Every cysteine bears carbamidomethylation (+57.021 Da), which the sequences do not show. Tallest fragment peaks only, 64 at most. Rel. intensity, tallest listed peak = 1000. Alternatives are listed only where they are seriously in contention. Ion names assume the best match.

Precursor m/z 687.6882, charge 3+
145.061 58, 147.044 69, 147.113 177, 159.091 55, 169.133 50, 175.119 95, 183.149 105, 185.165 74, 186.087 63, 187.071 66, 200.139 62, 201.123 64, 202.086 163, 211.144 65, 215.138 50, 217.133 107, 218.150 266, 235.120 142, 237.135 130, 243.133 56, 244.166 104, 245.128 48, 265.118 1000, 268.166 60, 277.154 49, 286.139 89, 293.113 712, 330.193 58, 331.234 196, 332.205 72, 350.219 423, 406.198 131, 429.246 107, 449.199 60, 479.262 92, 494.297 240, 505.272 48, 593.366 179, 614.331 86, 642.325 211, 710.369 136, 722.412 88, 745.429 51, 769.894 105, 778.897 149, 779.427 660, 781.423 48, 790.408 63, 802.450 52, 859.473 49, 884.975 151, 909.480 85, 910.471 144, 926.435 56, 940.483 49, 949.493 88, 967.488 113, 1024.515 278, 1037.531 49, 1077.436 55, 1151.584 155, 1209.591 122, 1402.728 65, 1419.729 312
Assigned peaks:
y1+	147.113
internal PL-CO	183.149
internal GQ	186.087
internal GE	187.071
y2-H2O+	200.139
y2-NH3+	201.123
internal PL	211.144
internal EL-CO	215.138
y2+	218.150
internal HP	235.120
internal VH	237.135
internal EL	243.133
a2+	265.118
internal PLG	268.166
internal YL	277.154
internal GEV	286.139
b2+	293.113
y3+	331.234
internal LVH	350.219
b3+	406.198
internal GEVY	449.199
internal ELVH	479.262
y4+	494.297
y5+	593.366
a5+	614.331
b5+	642.325
y14++	710.369
y6+	722.412
y15-H2O++	769.894
y15++	778.897
y7+	779.427
y17++	884.975
b8+	909.480
y8+	910.471
y18-H2O++	940.483
y18++	949.493
y9+	967.488
y10+	1024.515
b11+	1151.584
y12+	1209.591
y14+	1419.729
Proposed peptide: YELVHPLGQGGMGEVYLAK
How sure: secure
Precursor mass error: +1.3 ppm
Explained intensity: 82%
Cleavages seen: 17 of 18
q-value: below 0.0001
Species: Myxococcus xanthus
Neutral mass: 2060.043 Da

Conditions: Sampled organism(s): Myxococcus xanthus DK 1622. Experimental condition: strain: DK1622 derivative. Proteolysis was carried out with trypsin. What were the spectra measured on? Q Exactive.